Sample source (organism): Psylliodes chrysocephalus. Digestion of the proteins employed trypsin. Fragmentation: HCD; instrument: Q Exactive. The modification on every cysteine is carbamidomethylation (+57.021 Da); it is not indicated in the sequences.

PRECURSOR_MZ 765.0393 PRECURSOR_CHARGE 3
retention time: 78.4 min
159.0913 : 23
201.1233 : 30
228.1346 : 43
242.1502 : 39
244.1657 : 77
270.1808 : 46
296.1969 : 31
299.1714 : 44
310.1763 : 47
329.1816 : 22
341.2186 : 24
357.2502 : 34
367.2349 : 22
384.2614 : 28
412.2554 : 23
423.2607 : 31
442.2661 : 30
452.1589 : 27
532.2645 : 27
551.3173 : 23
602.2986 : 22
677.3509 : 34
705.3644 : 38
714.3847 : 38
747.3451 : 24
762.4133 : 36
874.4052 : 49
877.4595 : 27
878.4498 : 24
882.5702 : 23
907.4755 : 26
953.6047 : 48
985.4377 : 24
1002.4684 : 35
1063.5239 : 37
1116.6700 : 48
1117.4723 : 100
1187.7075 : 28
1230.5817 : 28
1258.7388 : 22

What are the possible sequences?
{"LSIQCYLNALDQCYQLYK": "secure"}

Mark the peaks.
201.1233 b2 | 296.1969 b3-H2O | 299.1714 int. LNA | 310.1763 y2 | 329.1816 int. SIQ | 423.2607 y3 | 442.2661 b4 | 452.1589 int. QCY | 551.3173 y4 | 602.2986 b5 | 714.3847 y5 | 747.3451 b6-H2O | 874.4052 y6 | 878.4498 b7 | 985.4377 y7-NH3 | 1002.4684 y7 | 1063.5239 b9 | 1230.5817 y9
Probably co-isolated: LGVAAYAEALLVIPK, charge 2, m/z 764.46; its peaks: 244.1657 y2 | 270.1808 b3 | 341.2186 b4 | 357.2502 y3 | 412.2554 b5 | 882.5702 y8 | 953.6047 y9 | 1116.6700 y10 | 1187.7075 y11 | 1258.7388 y12